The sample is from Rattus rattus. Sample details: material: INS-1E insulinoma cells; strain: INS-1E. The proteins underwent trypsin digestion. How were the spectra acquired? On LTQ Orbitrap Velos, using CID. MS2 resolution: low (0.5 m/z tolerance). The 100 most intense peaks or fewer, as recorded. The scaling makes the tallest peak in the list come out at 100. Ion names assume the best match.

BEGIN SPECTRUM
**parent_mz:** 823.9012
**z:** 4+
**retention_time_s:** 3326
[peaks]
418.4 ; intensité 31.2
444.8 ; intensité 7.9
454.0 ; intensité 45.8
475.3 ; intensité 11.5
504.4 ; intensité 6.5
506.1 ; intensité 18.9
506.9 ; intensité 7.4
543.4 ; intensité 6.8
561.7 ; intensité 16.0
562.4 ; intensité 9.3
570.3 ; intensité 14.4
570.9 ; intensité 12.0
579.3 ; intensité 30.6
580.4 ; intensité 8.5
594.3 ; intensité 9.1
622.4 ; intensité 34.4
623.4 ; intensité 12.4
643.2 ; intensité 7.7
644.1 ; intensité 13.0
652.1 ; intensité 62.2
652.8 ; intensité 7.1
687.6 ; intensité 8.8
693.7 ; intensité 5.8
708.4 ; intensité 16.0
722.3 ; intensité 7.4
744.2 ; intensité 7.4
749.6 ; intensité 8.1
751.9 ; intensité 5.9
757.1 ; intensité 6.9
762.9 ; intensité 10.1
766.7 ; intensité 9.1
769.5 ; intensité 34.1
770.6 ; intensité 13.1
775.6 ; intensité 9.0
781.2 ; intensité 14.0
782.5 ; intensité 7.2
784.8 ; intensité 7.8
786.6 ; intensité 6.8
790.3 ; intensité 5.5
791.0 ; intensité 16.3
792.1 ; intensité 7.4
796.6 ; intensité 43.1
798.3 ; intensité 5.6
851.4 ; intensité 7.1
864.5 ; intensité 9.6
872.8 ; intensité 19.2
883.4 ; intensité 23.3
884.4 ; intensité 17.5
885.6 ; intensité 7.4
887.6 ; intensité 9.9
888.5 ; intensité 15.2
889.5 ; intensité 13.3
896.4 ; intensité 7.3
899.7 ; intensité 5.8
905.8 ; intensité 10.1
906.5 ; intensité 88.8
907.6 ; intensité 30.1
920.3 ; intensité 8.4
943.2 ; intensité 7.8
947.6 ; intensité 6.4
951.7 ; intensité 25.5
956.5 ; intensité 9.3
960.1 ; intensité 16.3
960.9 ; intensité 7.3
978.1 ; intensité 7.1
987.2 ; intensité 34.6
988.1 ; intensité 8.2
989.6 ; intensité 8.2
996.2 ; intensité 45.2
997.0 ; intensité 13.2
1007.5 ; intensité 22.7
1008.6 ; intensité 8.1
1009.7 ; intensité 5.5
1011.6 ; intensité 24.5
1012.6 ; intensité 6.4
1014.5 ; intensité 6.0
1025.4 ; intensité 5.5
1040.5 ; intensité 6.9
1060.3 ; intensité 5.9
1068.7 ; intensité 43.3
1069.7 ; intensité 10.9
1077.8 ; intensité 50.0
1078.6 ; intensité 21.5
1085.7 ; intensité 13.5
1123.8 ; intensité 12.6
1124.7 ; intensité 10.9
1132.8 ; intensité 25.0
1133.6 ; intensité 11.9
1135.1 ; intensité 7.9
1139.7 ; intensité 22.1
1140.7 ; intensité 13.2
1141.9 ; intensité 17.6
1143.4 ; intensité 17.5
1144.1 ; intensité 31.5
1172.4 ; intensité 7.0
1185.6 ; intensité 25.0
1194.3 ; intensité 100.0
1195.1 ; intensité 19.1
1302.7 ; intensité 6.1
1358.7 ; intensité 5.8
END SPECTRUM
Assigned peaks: y4 579.3, y5 708.4, y7 906.5, y7++ 454.0, y8 1007.5, y8++ 504.4, y12++ 775.6, y16++ 996.2, y17++ 1077.8, b1 418.4, b2 475.3, b3 622.4, b4 769.5, b6 1011.6, b7 1139.7, b8 1302.7, b8++ 652.1, b12++ 872.8, b14++ 1014.5, b17++ 1194.3, y4-NH3 562.4, y4 13C 580.4, b3 13C 623.4, b4 13C 770.6, y7 13C 907.6, y8 13C 1008.6, b6 13C 1012.6, b7 13C 1140.7
Peptide call: (+304.21)-IGFFNQQYAEQLHM(+15.99)EETPTEYLQR, probability 0.99
PTMs: an iTRAQ 8-plex tag on the N-terminus and oxidation on M14
Formula: C140[13C]7H218N37[15N]O46S
Calculated monoisotopic mass: 3291.5813 Da
Explained intensity: 46%
Bond coverage: 13 of 23
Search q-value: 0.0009